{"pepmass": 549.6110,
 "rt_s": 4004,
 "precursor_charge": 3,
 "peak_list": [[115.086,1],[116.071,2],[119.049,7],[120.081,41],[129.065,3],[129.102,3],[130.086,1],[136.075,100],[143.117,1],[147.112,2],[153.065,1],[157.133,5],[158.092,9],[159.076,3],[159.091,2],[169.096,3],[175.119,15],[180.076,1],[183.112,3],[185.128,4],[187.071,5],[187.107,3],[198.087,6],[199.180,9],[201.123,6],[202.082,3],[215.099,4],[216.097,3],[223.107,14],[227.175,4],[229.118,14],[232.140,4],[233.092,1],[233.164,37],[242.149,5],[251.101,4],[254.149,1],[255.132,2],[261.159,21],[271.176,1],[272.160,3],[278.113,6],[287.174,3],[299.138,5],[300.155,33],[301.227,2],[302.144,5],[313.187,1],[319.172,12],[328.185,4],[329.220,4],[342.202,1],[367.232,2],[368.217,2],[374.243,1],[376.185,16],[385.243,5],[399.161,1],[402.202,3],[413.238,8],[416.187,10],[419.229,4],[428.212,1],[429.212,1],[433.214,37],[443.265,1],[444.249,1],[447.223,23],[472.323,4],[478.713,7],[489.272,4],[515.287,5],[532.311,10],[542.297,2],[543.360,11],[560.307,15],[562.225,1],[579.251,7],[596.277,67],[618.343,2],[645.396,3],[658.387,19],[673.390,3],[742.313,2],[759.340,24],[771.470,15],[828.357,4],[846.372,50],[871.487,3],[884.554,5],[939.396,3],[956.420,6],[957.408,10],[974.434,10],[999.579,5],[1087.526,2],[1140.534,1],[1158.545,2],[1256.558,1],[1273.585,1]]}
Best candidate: IFLDALQSYYNSGR 99%
Mods: none | Molecular formula: C75H111N19O23 | Intensity explained: 80% | Backbone bonds with an ion: 12 of 13 | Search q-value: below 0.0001 | Protein: Uncharacterized protein (PHATRDRAFT_42543, B7FRN6) | Residues: 106-119 | Organism: Phaeodactylum tricornutum | Order not shown by the fragments: I1-F2
What each peak is: [(120.081, "immonium F"), (136.075, "immonium Y"), (157.133, "int(AL-28)"), (158.092, "y1-17"), (159.076, "int(DA-28)"), (175.119, "y1"), (185.128, "int(AL)"), (187.071, "int(DA)"), (198.087, "int(QS-18)"), (201.123, "int(LD-28)"), (202.082, "int(NS)"), (216.097, "int(QS)"), (223.107, "int(SY-28)"), (229.118, "int(LD)"), (232.140, "y2"), (233.092, "int(SY-18)"), (233.164, "a2"), (242.149, "int(LQ)"), (251.101, "int(SY)"), (261.159, "b2"), (278.113, "int(YN)"), (300.155, "int(LDA)"), (302.144, "y3-17"), (313.187, "int(ALQ)"), (319.172, "y3"), (374.243, "b3"), (376.185, "int(FLD)"), (413.238, "int(LDAL)"), (416.187, "y4-17"), (428.212, "int(DALQ)"), (433.214, "y4"), (447.223, "int(FLDA)"), (478.713, "y8-18(2+)"), (489.272, "b4"), (532.311, "a5"), (542.297, "b5-18"), (560.307, "b5"), (579.251, "y5-17"), (596.277, "y5"), (645.396, "a6"), (673.390, "b6"), (742.313, "y6-17"), (759.340, "y6"), (828.357, "y7-18"), (846.372, "y7"), (956.420, "y8-18"), (957.408, "y8-17"), (974.434, "y8"), (1140.534, "y10-18"), (1158.545, "y10"), (1256.558, "y11-17"), (1273.585, "y11")]

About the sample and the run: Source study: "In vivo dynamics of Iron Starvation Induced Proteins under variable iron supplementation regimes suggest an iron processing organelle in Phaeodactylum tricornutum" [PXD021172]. The sample material stems from Phaeodactylum tricornutum. Sample details: material: cells. Protein digestion was performed with trypsin. The mass spectrometer was Q Exactive Plus.